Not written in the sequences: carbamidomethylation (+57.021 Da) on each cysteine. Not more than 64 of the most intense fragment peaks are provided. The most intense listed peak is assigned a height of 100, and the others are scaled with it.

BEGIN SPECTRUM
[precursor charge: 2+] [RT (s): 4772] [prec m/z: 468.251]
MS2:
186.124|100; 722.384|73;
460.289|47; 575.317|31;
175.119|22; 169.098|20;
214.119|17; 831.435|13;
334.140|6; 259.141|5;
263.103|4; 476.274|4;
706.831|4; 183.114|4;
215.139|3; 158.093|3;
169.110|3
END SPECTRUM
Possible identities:
#1 NVFDALTR	almost certain, 98%
Modified residues: none; Formula: C41H66N12O13; Theoretical neutral mass: 934.4872 Da; Matched intensity: 87%; Protein match: Oxoglutarate/malate translocator (THAPSDRAFT_26366, B8C9Q9); Position in protein: 153-160; Measured neutral mass: 934.487 Da; Residues the ladder does not order: N1-V2, A5-T7
Explained peaks: 158.093 [y1-NH3+]; 175.119 [y1+]; 186.124 [a2+]; 214.119 [b2+]; 215.139 [internal LT]; 259.141 [y2-NH3+]; 263.103 [internal FD]; 334.140 [internal FDA]; 460.289 [y4+]; 575.317 [y5+]; 722.384 [y6+]

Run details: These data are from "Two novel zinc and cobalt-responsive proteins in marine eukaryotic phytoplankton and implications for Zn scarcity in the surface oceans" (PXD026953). Proteins were cut into peptides with trypsin. Instrument used: Q Exactive.